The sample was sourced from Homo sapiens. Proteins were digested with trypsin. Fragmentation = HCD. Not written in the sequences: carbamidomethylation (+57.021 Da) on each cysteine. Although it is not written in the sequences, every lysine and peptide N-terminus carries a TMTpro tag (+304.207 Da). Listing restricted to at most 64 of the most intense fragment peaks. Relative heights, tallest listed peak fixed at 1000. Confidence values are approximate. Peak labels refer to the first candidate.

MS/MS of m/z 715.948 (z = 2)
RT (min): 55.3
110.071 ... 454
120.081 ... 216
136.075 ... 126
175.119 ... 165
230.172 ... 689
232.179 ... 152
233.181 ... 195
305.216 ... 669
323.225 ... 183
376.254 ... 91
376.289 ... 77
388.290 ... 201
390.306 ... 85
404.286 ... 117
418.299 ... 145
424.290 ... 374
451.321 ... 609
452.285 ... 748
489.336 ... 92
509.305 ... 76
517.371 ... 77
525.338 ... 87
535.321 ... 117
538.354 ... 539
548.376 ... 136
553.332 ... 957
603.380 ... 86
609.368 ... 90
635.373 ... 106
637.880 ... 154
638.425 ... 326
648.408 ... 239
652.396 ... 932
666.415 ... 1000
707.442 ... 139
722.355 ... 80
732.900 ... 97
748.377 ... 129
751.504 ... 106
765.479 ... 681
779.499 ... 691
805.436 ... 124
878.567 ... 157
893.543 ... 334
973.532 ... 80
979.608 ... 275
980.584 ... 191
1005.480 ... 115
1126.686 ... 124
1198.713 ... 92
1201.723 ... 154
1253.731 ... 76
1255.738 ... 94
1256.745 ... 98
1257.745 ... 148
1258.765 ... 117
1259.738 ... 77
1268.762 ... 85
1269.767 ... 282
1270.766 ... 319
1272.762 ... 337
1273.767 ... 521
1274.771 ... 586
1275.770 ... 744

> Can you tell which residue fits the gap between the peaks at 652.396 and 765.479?
That is a gap of 113.083, so it matches leucine or isoleucine (L/I) (residue mass 113.084).

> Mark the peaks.
y1 +K 451.321
y2 +S 538.354
y3 +N 652.396
y4 +I 765.479
y5 +I 878.567
y6 +T 979.608
b1 +F 452.285
b2 +T 553.332
b3 +I 666.415
b4 +I 779.499
b5 +N 893.543
b6 +S 980.584
y3-NH3 635.373
b2-H2O 535.321
b3-H2O 648.408
a1 424.290
a2 525.338
a3 638.425
a4 751.504
parent-NH3²⁺ 707.442
imm(F) 120.081
cleaved tag 305.216

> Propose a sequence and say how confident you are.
{"FTIINSK": "very high, 99%"}